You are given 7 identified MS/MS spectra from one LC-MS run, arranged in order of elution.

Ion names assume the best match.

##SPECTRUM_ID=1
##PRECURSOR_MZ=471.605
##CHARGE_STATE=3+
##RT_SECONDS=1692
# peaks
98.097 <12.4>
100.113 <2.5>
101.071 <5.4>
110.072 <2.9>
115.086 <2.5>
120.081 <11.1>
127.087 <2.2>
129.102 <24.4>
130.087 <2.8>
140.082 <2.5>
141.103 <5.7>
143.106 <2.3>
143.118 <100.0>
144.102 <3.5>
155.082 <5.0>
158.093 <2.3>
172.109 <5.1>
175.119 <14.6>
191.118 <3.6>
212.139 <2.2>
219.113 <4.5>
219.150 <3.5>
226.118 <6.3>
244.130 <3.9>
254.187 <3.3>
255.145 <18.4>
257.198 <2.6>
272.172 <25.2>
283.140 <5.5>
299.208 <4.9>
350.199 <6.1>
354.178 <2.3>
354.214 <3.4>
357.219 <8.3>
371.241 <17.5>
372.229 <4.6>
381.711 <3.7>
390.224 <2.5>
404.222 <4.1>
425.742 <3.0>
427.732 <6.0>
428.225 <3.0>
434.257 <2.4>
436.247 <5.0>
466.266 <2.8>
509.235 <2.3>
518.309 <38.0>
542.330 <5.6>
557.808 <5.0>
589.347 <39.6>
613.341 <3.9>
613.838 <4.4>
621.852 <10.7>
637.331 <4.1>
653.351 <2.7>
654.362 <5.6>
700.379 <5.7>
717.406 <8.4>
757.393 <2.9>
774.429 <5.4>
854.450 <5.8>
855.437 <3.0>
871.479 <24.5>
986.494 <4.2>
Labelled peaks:
175.119 → y1 +R
272.172 → y2 +P
371.241 → y3 +V
518.309 → y4 +F
589.347 → y5 +A
717.406 → y6 +Q
774.429 → y7 +G
871.479 → y8 +P
436.247 → y8²⁺
557.808 → y10²⁺ +KD
621.852 → y11²⁺ +K
299.208 → b3 +GIK
542.330 → b5 +KD
158.093 → y1-NH3
255.145 → y2-NH3
354.214 → y3-NH3
700.379 → y6-NH3
757.393 → y7-NH3
854.450 → y8-NH3
427.732 → y8-NH3²⁺
613.341 → y11-NH3²⁺
141.103 → b3-H2O²⁺
404.222 → b8-NH3²⁺
143.118 → a2
127.087 → internal PG-CO
155.082 → internal PG
191.118 → internal AF-CO
219.113 → internal AF
244.130 → internal KD
257.198 → internal KK
283.140 → internal PGQ
354.178 → internal PGQA
101.071 → immonium Q
120.081 → immonium F
613.838 → y11-NH3²⁺ iso1
Suggested sequence: GIKKDPGQAFVPR (99%)
Molecular formula: C64H105N19O17; Measured neutral mass: 1411.793 Da

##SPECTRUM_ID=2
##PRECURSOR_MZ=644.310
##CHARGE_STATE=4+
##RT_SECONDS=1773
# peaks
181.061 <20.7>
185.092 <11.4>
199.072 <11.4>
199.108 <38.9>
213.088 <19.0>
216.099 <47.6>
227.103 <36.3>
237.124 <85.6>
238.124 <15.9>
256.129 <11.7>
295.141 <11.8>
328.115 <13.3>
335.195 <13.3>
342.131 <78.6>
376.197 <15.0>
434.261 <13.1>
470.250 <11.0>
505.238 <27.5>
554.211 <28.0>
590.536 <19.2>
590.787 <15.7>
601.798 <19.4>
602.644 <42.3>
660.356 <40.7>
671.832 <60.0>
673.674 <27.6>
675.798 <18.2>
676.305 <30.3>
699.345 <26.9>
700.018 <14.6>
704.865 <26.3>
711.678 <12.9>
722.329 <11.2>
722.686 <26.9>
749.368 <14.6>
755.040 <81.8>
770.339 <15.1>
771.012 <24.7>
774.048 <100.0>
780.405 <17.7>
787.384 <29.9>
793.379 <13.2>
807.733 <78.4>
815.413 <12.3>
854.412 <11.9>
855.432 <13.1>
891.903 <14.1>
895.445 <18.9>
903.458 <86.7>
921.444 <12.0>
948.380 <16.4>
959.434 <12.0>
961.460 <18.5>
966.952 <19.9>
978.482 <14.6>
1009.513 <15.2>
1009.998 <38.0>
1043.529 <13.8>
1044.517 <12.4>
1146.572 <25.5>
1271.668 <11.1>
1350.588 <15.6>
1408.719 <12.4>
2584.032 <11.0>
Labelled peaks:
335.195 → y3 +STK
434.261 → y4 +V
660.356 → y6 +PE
1271.668 → y12
1408.719 → y13 +H
704.865 → y13²⁺
470.250 → y13³⁺
903.458 → y17²⁺
602.644 → y17³⁺
1009.513 → y19²⁺ +PD
711.678 → y20³⁺ +D
590.536 → y22⁴⁺ +PE
216.099 → b2 +SQ
199.072 → b2-NH3
295.141 → b3-H2O
891.903 → b17-NH3²⁺
328.115 → internal DPD
342.131 → internal PED
554.211 → internal PEDPD
590.787 → y22⁴⁺ iso1
Suggested sequence: SQPEDPDPNSVHSVPRGDPEVSTK (90%)
Molecular formula: C107H168N32O42; Measured neutral mass: 2573.211 Da
Probable second peptide in the scan: TYC[+57.0215]SEPEKVEPDNEDFKESNR (4+), giving y3 376.197, y4 505.238, y6 780.405, y11 1350.588

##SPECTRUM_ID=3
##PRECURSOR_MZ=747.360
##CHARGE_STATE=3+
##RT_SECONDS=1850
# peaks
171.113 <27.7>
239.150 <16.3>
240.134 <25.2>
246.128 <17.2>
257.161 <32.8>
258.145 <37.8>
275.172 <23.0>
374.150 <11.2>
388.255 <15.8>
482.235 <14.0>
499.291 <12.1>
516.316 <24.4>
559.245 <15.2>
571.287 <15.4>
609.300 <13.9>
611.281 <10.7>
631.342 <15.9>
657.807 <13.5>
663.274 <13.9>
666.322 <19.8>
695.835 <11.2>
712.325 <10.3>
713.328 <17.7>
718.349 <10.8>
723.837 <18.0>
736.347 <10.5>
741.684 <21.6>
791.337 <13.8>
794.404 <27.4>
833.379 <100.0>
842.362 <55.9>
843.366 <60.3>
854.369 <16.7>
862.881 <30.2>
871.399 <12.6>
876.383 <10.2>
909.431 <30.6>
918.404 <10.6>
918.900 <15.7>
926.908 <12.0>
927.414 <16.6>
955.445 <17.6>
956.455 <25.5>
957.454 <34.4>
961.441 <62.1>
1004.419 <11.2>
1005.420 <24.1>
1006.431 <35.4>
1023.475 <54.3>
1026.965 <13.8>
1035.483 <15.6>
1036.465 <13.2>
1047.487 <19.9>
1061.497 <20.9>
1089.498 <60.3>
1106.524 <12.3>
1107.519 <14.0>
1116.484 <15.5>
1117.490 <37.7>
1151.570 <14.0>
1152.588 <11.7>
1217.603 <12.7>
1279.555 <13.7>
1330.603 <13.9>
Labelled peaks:
275.172 → y2 +QK
388.255 → y3 +L
516.316 → y4 +Q
631.342 → y5 +D
794.404 → y6 +Y
909.431 → y7 +D
1023.475 → y8 +N
1151.570 → y9 +K
1035.483 → y16²⁺
171.113 → b2 +AV
571.287 → b5 +EDR
718.349 → b6 +F
833.379 → b7 +D
961.441 → b8 +Q
1089.498 → b9 +Q
1217.603 → b10 +K
609.300 → b10²⁺
666.322 → b11²⁺ +N
723.837 → b12²⁺ +D
862.881 → b14²⁺ +YD
926.908 → b15²⁺ +Q
1047.487 → b17²⁺ +LQ
257.161 → y2-H2O
258.145 → y2-NH3
499.291 → y4-NH3
695.835 → y11-NH3²⁺
1026.965 → y16-NH3²⁺
657.807 → b11-NH3²⁺
854.369 → b14-NH3²⁺
918.404 → b15-NH3²⁺
1061.497 → a9
741.684 → precursor-NH3³⁺
918.900 → b15-NH3²⁺ iso1
927.414 → b15²⁺ iso1
Suggested sequence: AVEDRFDQQKNDYDQLQK (99%)
Molecular formula: C95H146N28O35; Measured neutral mass: 2239.058 Da

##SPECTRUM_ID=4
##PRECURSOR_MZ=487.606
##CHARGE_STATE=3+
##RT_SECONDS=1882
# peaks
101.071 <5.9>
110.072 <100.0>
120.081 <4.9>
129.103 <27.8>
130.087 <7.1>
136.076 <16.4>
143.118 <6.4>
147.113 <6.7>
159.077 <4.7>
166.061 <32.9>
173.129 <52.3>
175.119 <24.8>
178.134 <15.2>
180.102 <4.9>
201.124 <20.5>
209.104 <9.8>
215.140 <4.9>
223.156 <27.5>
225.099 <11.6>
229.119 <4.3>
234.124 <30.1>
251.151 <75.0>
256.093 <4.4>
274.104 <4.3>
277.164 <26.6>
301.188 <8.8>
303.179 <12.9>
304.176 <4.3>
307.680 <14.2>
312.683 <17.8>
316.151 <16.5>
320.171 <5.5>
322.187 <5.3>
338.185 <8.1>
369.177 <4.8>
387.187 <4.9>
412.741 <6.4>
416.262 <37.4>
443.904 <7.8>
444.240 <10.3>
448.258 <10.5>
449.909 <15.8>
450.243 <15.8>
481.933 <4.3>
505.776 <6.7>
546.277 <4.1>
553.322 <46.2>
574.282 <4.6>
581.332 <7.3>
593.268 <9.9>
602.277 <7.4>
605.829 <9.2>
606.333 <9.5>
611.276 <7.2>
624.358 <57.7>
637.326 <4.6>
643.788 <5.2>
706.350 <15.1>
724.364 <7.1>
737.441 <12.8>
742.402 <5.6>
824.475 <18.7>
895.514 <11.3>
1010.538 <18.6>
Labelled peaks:
175.119 → y1 +R
303.179 → y2 +Q
416.262 → y3 +L
553.322 → y4 +H
277.164 → y4²⁺
624.358 → y5 +A
312.683 → y5²⁺
737.441 → y6 +I
824.475 → y7 +S
412.741 → y7²⁺
895.514 → y8 +A
448.258 → y8²⁺
1010.538 → y9 +D
505.776 → y9²⁺
605.829 → y11²⁺ +SL
449.909 → y12³⁺ +H
251.151 → b2 +LH
338.185 → b3 +S
637.326 → b6 +LDA
724.364 → b7 +S
320.171 → b3-H2O
706.350 → b7-H2O
223.156 → a2
481.933 → precursor-NH3³⁺
159.077 → internal AS
173.129 → internal SL-CO
201.124 → internal SL
209.104 → internal AH
225.099 → internal HS
229.119 → internal LD
256.093 → internal DAS-H2O
274.104 → internal DAS
316.151 → internal SLD
322.187 → internal IAH
387.187 → internal SLDA
450.243 → internal AHLQ
101.071 → immonium Q
110.072 → immonium H
606.333 → y11²⁺ iso1
Suggested sequence: LHSLDASIAHLQR (99%)
Molecular formula: C63H105N21O19; Measured neutral mass: 1459.796 Da

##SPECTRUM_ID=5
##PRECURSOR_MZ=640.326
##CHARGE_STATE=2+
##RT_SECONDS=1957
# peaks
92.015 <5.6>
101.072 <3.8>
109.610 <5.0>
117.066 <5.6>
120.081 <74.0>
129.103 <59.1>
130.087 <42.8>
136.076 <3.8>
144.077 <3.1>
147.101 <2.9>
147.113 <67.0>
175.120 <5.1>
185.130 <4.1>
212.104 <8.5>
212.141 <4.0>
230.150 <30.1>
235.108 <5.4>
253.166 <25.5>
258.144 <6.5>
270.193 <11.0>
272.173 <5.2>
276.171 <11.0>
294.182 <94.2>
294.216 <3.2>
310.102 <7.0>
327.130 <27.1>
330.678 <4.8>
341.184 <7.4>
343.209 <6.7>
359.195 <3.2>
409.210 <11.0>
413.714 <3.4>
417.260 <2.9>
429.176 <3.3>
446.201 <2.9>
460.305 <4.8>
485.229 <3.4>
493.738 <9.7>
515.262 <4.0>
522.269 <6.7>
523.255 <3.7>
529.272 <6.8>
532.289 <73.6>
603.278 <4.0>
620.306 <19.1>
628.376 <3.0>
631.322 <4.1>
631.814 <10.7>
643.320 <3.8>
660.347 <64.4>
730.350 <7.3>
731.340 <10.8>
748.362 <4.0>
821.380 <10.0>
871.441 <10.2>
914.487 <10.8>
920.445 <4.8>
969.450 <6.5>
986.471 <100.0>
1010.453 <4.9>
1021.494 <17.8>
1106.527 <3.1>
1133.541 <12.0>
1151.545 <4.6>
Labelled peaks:
147.113 → y1 +K
294.182 → y2 +F
409.210 → y3 +D
523.255 → y4 +N
620.306 → y5 +P
748.362 → y6 +Q
1010.453 → y8 +FD
270.193 → b2 +LR
417.260 → b3 +F
532.289 → b4 +D
660.347 → b5 +Q
330.678 → b5²⁺
871.441 → b7 +PN
986.471 → b8 +D
493.738 → b8²⁺
1133.541 → b9 +F
129.103 → y1-H2O
130.087 → y1-NH3
276.171 → y2-H2O
603.278 → y5-NH3
730.350 → y6-H2O
731.340 → y6-NH3
253.166 → b2-NH3
515.262 → b4-NH3
643.320 → b5-NH3
969.450 → b8-NH3
485.229 → b8-NH3²⁺
631.322 → precursor-H2O²⁺
631.814 → precursor-NH3²⁺
212.104 → internal PN
327.130 → internal PND
101.072 → immonium Q
120.081 → immonium F
Suggested sequence: LRFDQPNDFK (99%)
Molecular formula: C58H86N16O17; Measured neutral mass: 1278.637 Da

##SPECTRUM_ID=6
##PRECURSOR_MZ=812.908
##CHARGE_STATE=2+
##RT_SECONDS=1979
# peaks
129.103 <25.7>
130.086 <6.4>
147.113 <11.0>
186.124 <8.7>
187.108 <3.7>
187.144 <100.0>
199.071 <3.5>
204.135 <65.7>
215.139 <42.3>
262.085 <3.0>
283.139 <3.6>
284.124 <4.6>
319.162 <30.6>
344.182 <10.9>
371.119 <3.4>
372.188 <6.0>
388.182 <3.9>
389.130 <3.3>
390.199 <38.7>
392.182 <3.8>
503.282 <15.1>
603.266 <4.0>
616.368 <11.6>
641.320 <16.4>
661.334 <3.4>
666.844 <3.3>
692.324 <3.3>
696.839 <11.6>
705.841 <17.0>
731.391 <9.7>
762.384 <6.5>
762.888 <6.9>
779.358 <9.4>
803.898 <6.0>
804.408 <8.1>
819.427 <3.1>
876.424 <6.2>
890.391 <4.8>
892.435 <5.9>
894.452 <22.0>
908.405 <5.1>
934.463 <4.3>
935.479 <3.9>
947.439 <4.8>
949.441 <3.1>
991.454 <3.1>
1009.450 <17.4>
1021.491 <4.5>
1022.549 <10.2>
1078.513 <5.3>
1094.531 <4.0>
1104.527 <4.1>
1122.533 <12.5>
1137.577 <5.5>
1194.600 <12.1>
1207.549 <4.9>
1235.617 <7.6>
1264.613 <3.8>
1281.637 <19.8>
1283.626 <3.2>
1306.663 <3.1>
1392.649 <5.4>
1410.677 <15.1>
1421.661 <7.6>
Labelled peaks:
147.113 → y1 +K
204.135 → y2 +G
319.162 → y3 +D
390.199 → y4 +A
503.282 → y5 +I
616.368 → y6 +I
731.391 → y7 +D
894.452 → y8 +Y
1022.549 → y9 +K
1137.577 → y10 +D
1194.600 → y11 +G
1281.637 → y12 +S
641.320 → y12²⁺
1410.677 → y13 +E
705.841 → y13²⁺
762.384 → y14²⁺ +L
215.139 → b2 +TL
344.182 → b3 +E
603.266 → b6 +SGD
1009.450 → b9 +KYD
1122.533 → b10 +I
1235.617 → b11 +I
1306.663 → b12 +A
129.103 → y1-H2O
130.086 → y1-NH3
186.124 → y2-H2O
187.108 → y2-NH3
372.188 → y4-H2O
1264.613 → y12-NH3
696.839 → y13-H2O²⁺
1104.527 → b10-H2O
187.144 → a2
1094.531 → a10
803.898 → precursor-H2O²⁺
388.182 → internal SGDK
389.130 → internal ESGD
392.182 → internal YDI
762.888 → y14²⁺ iso1
Suggested sequence: TLESGDKYDIIADGK (99%)
Molecular formula: C70H113N17O27; Measured neutral mass: 1623.801 Da

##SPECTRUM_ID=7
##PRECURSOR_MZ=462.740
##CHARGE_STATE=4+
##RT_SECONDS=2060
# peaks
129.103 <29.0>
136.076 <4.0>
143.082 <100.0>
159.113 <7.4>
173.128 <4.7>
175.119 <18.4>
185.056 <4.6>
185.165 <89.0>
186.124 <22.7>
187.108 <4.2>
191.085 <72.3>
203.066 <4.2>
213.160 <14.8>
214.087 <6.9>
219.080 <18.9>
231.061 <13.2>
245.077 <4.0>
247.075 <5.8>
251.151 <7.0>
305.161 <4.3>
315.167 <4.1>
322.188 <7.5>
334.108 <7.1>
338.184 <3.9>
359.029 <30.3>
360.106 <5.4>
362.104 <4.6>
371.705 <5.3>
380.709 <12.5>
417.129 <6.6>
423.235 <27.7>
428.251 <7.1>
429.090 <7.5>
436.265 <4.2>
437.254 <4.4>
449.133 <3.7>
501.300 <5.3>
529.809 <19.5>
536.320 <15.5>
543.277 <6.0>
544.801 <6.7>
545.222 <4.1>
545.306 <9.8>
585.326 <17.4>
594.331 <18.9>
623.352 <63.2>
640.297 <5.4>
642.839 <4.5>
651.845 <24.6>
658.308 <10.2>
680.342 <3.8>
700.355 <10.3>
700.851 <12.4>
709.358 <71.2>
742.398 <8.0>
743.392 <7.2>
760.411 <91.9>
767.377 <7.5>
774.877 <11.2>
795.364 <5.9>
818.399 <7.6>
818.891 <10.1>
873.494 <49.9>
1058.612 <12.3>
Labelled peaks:
175.119 → y1 +R
322.188 → y2 +F
423.235 → y3 +T
536.320 → y4 +I
623.352 → y5 +S
760.411 → y6 +H
380.709 → y6²⁺
873.494 → y7 +I
437.254 → y7²⁺
501.300 → y8²⁺ +K
1058.612 → y9 +G
529.809 → y9²⁺
594.331 → y10²⁺ +E
651.845 → y11²⁺ +D
709.358 → y12²⁺ +D
774.877 → y13²⁺ +M
818.399 → y14²⁺ +S
213.160 → b2 +LV
305.161 → y2-NH3
742.398 → y6-H2O
371.705 → y6-H2O²⁺
585.326 → y10-H2O²⁺
642.839 → y11-H2O²⁺
700.355 → y12-H2O²⁺
700.851 → y12-NH3²⁺
185.165 → a2
159.113 → internal VS-CO
186.124 → internal GK
187.108 → internal VS
191.085 → internal SM-CO
203.066 → internal DD-CO
219.080 → internal SM
231.061 → internal DD
245.077 → internal DE
247.075 → internal MD
251.151 → internal IH
315.167 → internal EGK
334.108 → internal SMD
338.184 → internal IHS
360.106 → internal DDE
362.104 → internal MDD
417.129 → internal DDEG
428.251 → internal EGKI
436.265 → internal GKIH
449.133 → internal SMDD
Suggested sequence: LVSMDDEGKIHSITFR (99%)
Molecular formula: C80H130N22O26S; Measured neutral mass: 1846.931 Da

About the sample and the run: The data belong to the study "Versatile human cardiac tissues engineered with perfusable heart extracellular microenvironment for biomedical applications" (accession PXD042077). This one is from Sus scrofa domesticus. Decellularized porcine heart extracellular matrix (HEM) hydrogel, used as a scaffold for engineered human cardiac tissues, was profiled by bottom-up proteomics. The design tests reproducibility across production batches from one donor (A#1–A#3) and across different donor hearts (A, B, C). Conditions of this sample: material: decellularized heart extracellular matrix hydrogel. Cleavage enzyme: trypsin. For these measurements the instrument was Q Exactive HF and fragmentation was done by HCD.